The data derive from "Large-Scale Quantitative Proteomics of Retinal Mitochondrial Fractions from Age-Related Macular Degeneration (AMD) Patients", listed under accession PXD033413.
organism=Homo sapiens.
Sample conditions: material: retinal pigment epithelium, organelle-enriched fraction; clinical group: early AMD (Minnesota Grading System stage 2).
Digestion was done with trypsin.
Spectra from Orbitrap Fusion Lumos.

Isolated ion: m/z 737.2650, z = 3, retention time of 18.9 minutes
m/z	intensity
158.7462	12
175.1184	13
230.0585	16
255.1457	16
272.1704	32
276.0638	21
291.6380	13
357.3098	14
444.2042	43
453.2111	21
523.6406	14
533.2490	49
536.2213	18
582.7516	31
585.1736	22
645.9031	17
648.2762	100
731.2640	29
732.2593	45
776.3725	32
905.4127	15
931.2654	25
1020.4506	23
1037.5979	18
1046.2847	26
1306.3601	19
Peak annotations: y1 +R = 175.1184, y2 +P = 272.1704, y4 +C(cam)T = 533.2490, y5 +D = 648.2762, y6 +K = 776.3725, y7 +E = 905.4127, y7^2 = 453.2111, y8 +D = 1020.4506, y10^2 +GS = 582.7516, b2 +C(cam)D = 276.0638, b5 +GDH = 585.1736, b8 +DC(cam)A = 931.2654, b9 +D = 1046.2847, y2-17 = 255.1457, y7-18^2 = 444.2042, parent-18^3 = 731.2640
ID: C(cam)DGDHDC(cam)ADGSDEKDC(cam)TPR
Reliability: high, 99%
PTMs: carbamidomethylation on C1, carbamidomethylation on C7 and carbamidomethylation on C16 | Chemical formula: C81H124N28O39S3 | Mass error: -0.5 ppm | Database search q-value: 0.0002 | Residues the ladder does not order: C1-D2, G3-H5, D6-A8, G10-S11, C16-T17